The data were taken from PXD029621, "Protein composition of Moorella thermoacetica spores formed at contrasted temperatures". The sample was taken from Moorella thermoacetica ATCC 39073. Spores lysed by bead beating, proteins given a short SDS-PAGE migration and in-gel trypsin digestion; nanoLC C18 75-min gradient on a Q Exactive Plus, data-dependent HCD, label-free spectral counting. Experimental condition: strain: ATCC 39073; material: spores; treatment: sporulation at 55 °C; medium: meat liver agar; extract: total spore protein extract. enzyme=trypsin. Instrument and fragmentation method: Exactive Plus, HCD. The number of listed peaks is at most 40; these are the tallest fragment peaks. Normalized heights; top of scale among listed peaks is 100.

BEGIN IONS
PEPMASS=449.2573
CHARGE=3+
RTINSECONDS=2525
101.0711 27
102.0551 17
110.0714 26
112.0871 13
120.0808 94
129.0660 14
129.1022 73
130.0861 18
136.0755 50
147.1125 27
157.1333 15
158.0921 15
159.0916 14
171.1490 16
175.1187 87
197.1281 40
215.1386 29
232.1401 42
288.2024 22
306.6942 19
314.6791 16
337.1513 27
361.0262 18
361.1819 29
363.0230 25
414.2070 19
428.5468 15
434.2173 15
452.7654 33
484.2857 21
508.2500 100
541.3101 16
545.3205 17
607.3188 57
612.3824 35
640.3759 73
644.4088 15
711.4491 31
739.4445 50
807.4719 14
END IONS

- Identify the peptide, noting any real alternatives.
  VIRDGVVVFEGR
How sure: confident, 99%

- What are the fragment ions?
  102.0551 imm E, 112.0871 imm R-NH3, 120.0808 imm F, 158.0921 y1-NH3+, 175.1187 y1+, 232.1401 y2+, 361.1819 y3+, 484.2857 b4+, 508.2500 y4+, 541.3101 b5+, 607.3188 y5+, 612.3824 a6+, 640.3759 b6+, 711.4491 a7+, 739.4445 b7+

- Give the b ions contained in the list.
  b4, b5, b6 and b7.

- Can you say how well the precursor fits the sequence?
  The m/z calculates to 449.2577, so the error is -1.0 ppm.